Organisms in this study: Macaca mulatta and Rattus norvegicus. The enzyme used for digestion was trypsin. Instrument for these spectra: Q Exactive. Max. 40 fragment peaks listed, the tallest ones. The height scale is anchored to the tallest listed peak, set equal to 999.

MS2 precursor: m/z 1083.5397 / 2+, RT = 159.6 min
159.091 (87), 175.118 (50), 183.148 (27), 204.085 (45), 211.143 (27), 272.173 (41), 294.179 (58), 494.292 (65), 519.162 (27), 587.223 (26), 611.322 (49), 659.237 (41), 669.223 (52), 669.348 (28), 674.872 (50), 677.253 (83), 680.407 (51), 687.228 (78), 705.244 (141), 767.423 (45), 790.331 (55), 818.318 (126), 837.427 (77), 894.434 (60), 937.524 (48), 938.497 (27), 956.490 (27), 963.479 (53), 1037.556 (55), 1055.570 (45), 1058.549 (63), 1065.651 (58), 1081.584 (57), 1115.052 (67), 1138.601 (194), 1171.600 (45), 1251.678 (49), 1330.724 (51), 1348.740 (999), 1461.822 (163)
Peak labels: [(294.179, "y2 +FK"), (494.292, "y4 +TV"), (767.423, "y7 +SSV"), (937.524, "y9 +GL"), (1081.584, "y11 +GS"), (1138.601, "y12 +G"), (1251.678, "y13 +L"), (1348.740, "y14 +P"), (674.872, "y14^2"), (1461.822, "y15 +L"), (519.162, "b6"), (705.244, "b7 +W"), (818.318, "b8 +L"), (1330.724, "y14-18"), (687.228, "b7-18"), (790.331, "a8"), (183.148, "internal-LP-28"), (211.143, "internal-LP"), (159.091, "imm W")]
Peptide: DDSSGGWLPLGGSGLSSVTVFK - 0.99
Chemical formula: C96H148N24O33; Theoretical neutral mass: 2165.0641 Da; Matched intensity: 69%; Protein: Sprouty-related, EVH1 domain-containing protein 1 (EGK_17339, A0A8J8YB98); Position in protein: 25-46; Taxon: Macaca mulatta; Neutral mass: 2165.065 Da